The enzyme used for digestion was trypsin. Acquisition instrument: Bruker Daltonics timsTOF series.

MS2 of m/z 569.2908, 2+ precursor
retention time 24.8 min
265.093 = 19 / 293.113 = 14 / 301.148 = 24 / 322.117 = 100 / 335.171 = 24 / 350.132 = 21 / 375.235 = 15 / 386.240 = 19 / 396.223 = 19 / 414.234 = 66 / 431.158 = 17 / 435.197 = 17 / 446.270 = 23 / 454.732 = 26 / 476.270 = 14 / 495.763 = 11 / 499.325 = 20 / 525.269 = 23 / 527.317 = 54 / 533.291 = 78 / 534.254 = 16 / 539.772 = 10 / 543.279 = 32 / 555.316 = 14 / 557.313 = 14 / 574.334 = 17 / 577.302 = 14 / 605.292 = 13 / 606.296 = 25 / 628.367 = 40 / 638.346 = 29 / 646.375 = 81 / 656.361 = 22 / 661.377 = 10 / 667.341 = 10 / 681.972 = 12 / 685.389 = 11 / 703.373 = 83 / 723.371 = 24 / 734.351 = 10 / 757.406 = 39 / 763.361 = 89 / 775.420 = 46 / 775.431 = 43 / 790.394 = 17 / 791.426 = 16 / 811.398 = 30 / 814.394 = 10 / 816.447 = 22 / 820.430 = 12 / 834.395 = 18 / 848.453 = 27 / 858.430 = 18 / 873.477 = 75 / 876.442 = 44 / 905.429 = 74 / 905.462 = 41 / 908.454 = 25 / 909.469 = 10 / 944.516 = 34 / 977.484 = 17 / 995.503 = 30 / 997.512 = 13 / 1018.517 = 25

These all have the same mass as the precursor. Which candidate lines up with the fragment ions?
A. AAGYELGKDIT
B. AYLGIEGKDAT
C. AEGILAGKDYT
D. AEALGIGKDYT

Option A, AAGYELGKDIT. Matches among the b and y ions: 8 for A, 2 for B, 2 for C and 2 for D.

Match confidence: 0.99
Identified fragments:
646.375	y6
533.291	y5
905.429	b9
414.234	int LGKD
775.420	y7
628.367	y6-H2O
757.406	y7-H2O
995.503	y9
1018.517	b10
301.148	int GKD
350.132	int GYE
977.484	y9-H2O
476.270	y4
605.292	b6